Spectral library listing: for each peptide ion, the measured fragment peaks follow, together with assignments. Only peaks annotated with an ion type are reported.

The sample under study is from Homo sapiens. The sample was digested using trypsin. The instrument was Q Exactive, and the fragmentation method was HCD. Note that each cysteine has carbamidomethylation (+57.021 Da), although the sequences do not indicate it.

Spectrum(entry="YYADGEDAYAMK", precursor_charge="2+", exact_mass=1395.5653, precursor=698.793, mz=[129.103, 130.087, 136.076, 147.113, 187.072, 207.114, 235.109, 278.155, 299.140, 327.135, 349.191, 350.136, 398.171, 512.256, 583.293, 884.384, 999.411, 1070.449, 1233.513], int=[13, 6, 100, 10, 3, 5, 4, 5, 78, 19, 10, 3, 3, 6, 7, 13, 17, 35, 4], annotation=["y1-18", "y1-17", "imm. Y", "y1", "AD internal", "YA-28 internal", "YA internal", "y2", "a2", "b2", "y3", "YAD internal", "b3", "y4", "y5", "y8", "y9", "y10", "y11"])
Match confidence: confident, 99%